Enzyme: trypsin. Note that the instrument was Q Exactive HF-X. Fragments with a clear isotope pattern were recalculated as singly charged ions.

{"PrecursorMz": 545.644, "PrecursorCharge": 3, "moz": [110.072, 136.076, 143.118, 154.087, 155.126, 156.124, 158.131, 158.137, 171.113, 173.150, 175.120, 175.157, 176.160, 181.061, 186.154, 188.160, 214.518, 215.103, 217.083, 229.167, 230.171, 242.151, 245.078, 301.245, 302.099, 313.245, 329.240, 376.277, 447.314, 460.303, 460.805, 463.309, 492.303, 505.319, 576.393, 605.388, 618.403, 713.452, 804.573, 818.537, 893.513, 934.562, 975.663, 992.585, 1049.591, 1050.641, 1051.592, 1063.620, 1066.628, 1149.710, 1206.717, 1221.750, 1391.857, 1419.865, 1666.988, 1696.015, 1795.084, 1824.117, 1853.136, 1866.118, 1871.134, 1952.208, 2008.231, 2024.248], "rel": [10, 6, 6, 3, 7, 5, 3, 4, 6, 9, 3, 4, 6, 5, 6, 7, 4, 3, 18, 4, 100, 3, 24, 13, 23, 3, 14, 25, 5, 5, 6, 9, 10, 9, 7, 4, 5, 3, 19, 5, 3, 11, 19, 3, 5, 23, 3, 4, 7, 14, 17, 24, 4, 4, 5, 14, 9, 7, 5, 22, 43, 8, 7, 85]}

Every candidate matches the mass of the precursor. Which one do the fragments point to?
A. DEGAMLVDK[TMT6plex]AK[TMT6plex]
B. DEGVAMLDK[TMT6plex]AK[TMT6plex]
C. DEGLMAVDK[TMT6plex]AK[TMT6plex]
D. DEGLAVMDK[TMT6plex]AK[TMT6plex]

DEGLAVMDK[TMT6plex]AK[TMT6plex], candidate D. In terms of matched b and y ions, the counts are 6 for A, 6 for B, 6 for C and 8 for D.

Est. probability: 99%
Peak identities: 217.083 (a2), 230.171 (whole tag), 242.151 (int. GLA), 245.078 (b2), 302.099 (b3), 376.277 (y1), 447.314 (y2), 460.303 (y4++), 804.573 (y3), 1050.641 (y5), 1149.710 (y6)